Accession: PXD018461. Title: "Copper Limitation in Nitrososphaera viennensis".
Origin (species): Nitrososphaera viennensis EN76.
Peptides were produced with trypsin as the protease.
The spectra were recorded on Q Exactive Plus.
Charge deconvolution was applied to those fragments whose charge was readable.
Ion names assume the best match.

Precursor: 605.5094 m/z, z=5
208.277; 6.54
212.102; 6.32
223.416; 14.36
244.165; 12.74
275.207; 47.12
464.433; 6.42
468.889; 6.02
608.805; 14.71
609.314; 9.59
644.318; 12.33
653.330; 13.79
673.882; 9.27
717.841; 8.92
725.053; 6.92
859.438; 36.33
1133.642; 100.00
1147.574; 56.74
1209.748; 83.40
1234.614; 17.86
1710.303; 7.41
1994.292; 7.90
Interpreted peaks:
| m/z | ion |
|---|---|
| 275.207 | y2 |
| 1133.642 | y10 |
| 673.882 | y12(2+) |
| 1147.574 | b10 |
| 1234.614 | b11 |
| 653.330 | b12(2+) |
| 717.841 | b13(2+) |
| 608.805 | b11-H2O(2+) |
| 644.318 | b12-H2O(2+) |
Interpretation: SIETHHTVLESAEAGDNVGFNLRGVDKK
Assignment confidence: 0.90
Theoretical neutral mass: 3022.5108 Da; Cleavages seen: 7 of 27; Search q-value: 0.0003; Protein match: Elongation factor 1-alpha (ef1a, A0A060HQ54); Residues: 279-306; Species: Nitrososphaera viennensis; Order not shown by the fragments: S1-E10, A14-D16, N17-V18, G19-D26